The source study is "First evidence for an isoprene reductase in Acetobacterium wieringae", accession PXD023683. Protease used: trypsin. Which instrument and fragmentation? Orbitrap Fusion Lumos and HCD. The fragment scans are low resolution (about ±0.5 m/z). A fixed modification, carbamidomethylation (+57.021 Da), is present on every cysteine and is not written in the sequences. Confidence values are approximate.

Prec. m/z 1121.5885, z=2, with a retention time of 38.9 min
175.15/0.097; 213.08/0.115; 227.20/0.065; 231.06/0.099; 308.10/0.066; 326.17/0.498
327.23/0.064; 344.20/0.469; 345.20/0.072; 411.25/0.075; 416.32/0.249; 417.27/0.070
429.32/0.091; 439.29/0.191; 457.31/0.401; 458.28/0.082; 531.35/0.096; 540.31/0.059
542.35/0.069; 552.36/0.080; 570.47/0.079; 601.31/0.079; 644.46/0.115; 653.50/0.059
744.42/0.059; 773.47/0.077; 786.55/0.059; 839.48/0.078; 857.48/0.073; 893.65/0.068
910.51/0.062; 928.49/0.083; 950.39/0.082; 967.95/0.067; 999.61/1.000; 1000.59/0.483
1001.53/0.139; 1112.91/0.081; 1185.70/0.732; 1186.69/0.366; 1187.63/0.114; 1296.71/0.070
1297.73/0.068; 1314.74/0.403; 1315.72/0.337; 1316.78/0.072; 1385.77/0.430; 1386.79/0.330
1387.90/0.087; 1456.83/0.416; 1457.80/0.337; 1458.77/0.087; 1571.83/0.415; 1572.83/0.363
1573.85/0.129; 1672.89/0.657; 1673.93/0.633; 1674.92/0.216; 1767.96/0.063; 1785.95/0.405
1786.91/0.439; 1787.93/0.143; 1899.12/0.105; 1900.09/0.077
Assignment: ETIILTDAAEWPEEIDLKR
Reliability: firm
Modified residues: none
Elemental formula: C100H160N24O34
Theoretical neutral mass: 2241.1529 Da
Intensity explained: 87%
Backbone bonds with an ion: 15 of 18
Observed mass: 2241.162 Da
Order not fixed by the main ion series: E1-T2, P12-E13, L17-K18
Assignments: 999.61 y(8) | 1185.70 y(9) | 1672.89 y(14) | 1673.93 y(14) 13C | 326.17 b(3)-H2O | 1000.59 y(8) 13C | 344.20 b(3) | 1786.91 y(15) 13C | 1385.77 y(11) | 1456.83 y(12) | 1571.83 y(13) | 1785.95 y(15) | 1314.74 y(10) | 457.31 b(4) | 1186.69 y(9) 13C | 1572.83 y(13) 13C | 1315.72 y(10) 13C | 1457.80 y(12) 13C | 1386.79 y(11) 13C | 416.32 y(3) | 439.29 b(4)-H2O | 644.46 y(5) | 213.08 b(2)-H2O | 1899.12 y(16) | 231.06 b(2) | 175.15 y(1) | 531.35 y(4) | 429.32 a(4) | 928.49 b(9) | 458.28 b(4) 13C | 950.39 y(16)++ | 1112.91 precursor-H2O++ | 552.36 b(5)-H2O | 570.47 b(5) | 839.48 b(8)-H2O | 1900.09 y(16) 13C | 773.47 y(6) | 857.48 b(8) | 417.27 y(3) 13C | 1296.71 y(10)-H2O | 542.35 a(5) | 893.65 y(15)++ | 1767.96 y(15)-H2O | 910.51 b(9)-H2O | 653.50 b(6)-H2O